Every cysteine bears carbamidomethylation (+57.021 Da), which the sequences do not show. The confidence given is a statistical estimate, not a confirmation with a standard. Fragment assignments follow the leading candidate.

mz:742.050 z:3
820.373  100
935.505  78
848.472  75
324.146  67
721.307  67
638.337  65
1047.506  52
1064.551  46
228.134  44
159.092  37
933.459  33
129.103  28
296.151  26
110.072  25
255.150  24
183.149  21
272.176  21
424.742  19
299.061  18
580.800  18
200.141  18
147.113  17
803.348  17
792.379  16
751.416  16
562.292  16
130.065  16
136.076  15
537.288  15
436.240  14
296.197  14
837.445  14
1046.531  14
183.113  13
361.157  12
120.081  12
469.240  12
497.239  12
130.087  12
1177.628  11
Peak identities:
110.07 → imm(H)
129.10 → y1-H2O
130.09 → y1-NH3
147.11 → y1
159.09 → imm(W)
200.14 → internal LN-CO
228.13 → internal LN
296.15 → a2
324.15 → b2
361.16 → b6++
424.74 → y8++
436.24 → y4
497.24 → internal PENGV
537.29 → y5
580.80 → b10++
638.34 → y6
721.31 → b6
751.42 → y7
792.38 → a7
803.35 → b7-NH3
820.37 → b7
848.47 → y8
933.46 → b8
935.51 → y9
1046.53 → y10-H2O
1047.51 → b9
1064.55 → y10
1177.63 → y11
Candidate: HWPENGVLNLESPITTSTTK
Confidence in the match: high
Mods: none | Calculated monoisotopic mass: 2223.1172 Da | From protein: Tissue alpha-L-fucosidase (FUCA1, P04066) | Residues: 401-420 | Neutral mass: 2223.128 Da | Residues the ladder does not order: H1-W2, P3-G6, S17-T19

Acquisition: Organism(s): Homo sapiens. The data were collected using HCD fragmentation.